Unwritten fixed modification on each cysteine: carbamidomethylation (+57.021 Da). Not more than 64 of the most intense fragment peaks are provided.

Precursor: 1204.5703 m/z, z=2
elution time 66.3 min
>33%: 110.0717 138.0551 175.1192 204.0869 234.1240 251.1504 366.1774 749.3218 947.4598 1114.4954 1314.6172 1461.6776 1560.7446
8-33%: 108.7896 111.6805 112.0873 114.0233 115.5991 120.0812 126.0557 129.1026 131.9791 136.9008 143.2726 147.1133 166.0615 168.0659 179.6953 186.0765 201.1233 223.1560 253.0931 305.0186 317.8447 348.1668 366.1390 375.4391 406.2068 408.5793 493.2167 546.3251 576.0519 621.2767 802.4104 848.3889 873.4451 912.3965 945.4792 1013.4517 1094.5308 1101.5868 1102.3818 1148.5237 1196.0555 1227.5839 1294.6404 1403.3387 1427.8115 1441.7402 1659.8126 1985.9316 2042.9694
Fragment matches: y(1) +R (175.12), y(4) +GTC (493.22), y(5) +Q (621.28), y(7) +QY (912.40), y(8) +T (1013.45), y(9) +T (1114.50), y(10) +I (1227.58), y(11) +S (1314.62), y(12) +F (1461.68), y(13) +V (1560.74), y(14) +V (1659.81), y(17) +PND (1985.93), y(18) +G (2042.97), b(2) +LH (251.15), b(3) +D (366.18), b(7) (749.32), b(8) +V (848.39), b(9) +V (947.46), b(10) +F (1094.53), b(12) +SI (1294.64), b(3)-H2O (348.17), a(2) (223.16), parent-NH3++ (1196.06), int SI (201.12), int HD (253.09), imm. H (110.07), imm. R-NH3 (112.09), imm. F (120.08)
What it could be:
- LHDGPNDVVFSITTQYQGTCR (prob. 99%)
PTMs: only the fixed ones
Molecular formula: C103H158N30O35S
Monoisotopic mass: 2407.1227 Da
Error: +1.4 ppm
Intensity explained: 64%
Cleavages seen: 14 of 20
Taxon: Homo sapiens
Observed mass: 2407.126 Da
Stretches of unproven order: L1-H2, P5-D7, Q15-Y16, G18-C20

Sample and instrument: The sample originates from Homo sapiens. Sample details: material: kidney tissue; method: LC-MS/MS, Q Exactive HF. The digest was prepared with trypsin. Fragmentation method: HCD.